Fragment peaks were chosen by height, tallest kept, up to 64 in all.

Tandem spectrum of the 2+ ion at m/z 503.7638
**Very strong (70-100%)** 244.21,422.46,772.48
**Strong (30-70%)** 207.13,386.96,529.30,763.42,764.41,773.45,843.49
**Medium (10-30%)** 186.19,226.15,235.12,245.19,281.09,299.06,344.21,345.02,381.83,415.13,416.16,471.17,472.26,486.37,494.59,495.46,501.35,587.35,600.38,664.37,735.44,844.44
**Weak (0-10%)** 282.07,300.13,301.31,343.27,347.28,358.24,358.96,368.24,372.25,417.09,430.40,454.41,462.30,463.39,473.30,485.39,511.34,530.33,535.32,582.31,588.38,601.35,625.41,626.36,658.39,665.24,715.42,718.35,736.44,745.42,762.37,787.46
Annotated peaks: 244.21 (y2), 343.27 (y3), 472.26 (y4), 587.35 (y5), 715.42 (y6), 358.24 (y6^2+), 772.48 (y7), 386.96 (y7^2+), 843.49 (y8), 422.46 (y8^2+), 235.12 (b2), 535.32 (b5), 664.37 (b6), 763.42 (b7), 226.15 (y2-18), 745.42 (b7-18), 207.13 (a2), 735.44 (a7), 473.30 (y4 iso1), 588.38 (y5 iso1), 665.24 (b6 iso1), 764.41 (b7 iso1), 773.45 (y7 iso1), 844.44 (y8 iso1)
Likeliest peptide: YAGKDEVPK - 0.99
Mods: none; Elemental formula: C45H71N11O15; Calculated monoisotopic mass: 1005.5131 Da; Precursor mass error: -0.1 ppm; Cleavages seen: 7 of 8; Precursor neutral mass: 1005.513 Da; Specificity: one end was not made by the enzyme

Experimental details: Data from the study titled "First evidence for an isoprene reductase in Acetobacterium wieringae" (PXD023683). Protease for the digest: trypsin. Spectra from Orbitrap Fusion Lumos, fragmentation method HCD. Fragment masses are of low resolution, good to about 0.5 m/z.